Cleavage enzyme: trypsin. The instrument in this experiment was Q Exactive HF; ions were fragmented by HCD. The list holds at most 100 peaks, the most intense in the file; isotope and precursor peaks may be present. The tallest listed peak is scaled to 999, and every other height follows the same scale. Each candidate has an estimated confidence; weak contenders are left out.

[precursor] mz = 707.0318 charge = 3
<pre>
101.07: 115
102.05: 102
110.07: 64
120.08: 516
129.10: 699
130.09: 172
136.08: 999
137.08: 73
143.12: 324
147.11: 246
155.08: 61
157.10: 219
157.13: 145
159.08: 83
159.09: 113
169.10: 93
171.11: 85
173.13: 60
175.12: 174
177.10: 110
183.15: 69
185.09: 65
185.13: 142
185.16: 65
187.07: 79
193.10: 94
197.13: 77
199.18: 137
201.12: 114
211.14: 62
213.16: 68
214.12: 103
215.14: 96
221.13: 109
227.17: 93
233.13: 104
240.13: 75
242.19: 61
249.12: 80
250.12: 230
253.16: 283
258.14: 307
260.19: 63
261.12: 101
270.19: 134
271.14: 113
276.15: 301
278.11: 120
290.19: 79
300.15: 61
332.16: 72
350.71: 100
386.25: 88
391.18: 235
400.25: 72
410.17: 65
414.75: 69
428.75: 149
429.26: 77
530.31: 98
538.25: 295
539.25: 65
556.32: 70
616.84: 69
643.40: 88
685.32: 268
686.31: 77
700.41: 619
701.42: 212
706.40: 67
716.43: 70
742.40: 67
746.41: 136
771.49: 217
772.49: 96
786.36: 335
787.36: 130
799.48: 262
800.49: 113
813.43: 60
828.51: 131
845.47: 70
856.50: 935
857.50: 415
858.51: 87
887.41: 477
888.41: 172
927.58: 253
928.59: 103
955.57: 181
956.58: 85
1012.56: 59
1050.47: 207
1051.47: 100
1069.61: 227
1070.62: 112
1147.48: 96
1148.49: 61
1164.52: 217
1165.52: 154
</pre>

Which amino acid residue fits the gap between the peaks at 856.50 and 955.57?
The step is 99.07; valine (V) has residue mass 99.07 and matches it.

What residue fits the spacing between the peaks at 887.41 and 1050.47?
The residue matching the gap of 163.06 is tyrosine (Y), residue mass 163.06.

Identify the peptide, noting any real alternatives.
LRPYLGVGVNYTTFFDEK [0.99]

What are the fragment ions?
- y1+, 147.11
- y2+, 276.15
- y3+, 391.18
- y4+, 538.25
- y5+, 685.32
- y6+, 786.36
- y7+, 887.41
- y8+, 1050.47
- y9+, 1164.52
- b2+, 270.19
- b4+, 530.31
- b5+, 643.40
- b6+, 700.41
- b6++, 350.71
- b7+, 799.48
- b7++, 400.25
- b8+, 856.50
- b8++, 428.75
- b9+, 955.57
- b10+, 1069.61
- b11++, 616.84
- y1-H2O+, 129.10
- y1-NH3+, 130.09
- y2-H2O+, 258.14
- b2-NH3+, 253.16
- b3-H2O++, 175.12
- a7+, 771.49
- a8+, 828.51
- a9+, 927.58
- int LG-CO, 143.12
- int GV, 157.10
- int LG, 171.11
- int VN, 214.12
- int TF-CO, 221.13
- int PY-CO, 233.13
- int TF, 249.12
- int NY-CO, 250.12
- int PY, 261.12
- int GVN, 271.14
- int NY, 278.11
- int FFD, 410.17
- immonium E, 102.05
- immonium F, 120.08
- immonium Y, 136.08
- immonium Y isotope, 137.08
- b8++ isotope, 429.26
- y4+ isotope, 539.25
- b6+ isotope, 701.42
- a7+ isotope, 772.49
- b8+ isotope, 857.50
- b8+ 2nd isotope, 858.51
- y7+ isotope, 888.41
- a9+ isotope, 928.59
- b9+ isotope, 956.58
- y8+ isotope, 1051.47
- b10+ isotope, 1070.62
- y9+ isotope, 1165.52

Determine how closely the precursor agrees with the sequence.
Theoretical m/z 707.0335; mass error -2.4 ppm.